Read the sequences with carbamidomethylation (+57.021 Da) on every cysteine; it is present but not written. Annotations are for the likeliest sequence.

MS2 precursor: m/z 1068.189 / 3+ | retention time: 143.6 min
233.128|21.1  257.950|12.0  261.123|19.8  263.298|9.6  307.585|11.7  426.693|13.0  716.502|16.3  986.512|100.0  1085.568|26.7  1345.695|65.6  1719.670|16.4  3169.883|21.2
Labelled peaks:
- y8, 986.512
- y9, 1085.568
- y11, 1345.695
- int. PY-CO, 233.128
- int. PY, 261.123
Peptide call: STTDILMETQEQFYGLPYVPDTAWQLR
Conf.: tentative, 60%
Other contenders: something unlisted [tentative, 40%]

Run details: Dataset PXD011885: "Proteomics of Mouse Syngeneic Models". Biological source: Mus musculus. Lysis in 100 mM sodium carbonate; 20,000 g pellet as membrane fraction solubilised in RIPA; FASP digestion with trypsin/LysC; nano-LC C18 EASY-Spray column on Q Exactive, label-free (LFQ). The sample: strain: 4T1; tumor type: breast cancer; extract: membrane-enriched fraction. Digestion: trypsin. Recorded with HCD fragmentation (instrument: Q Exactive).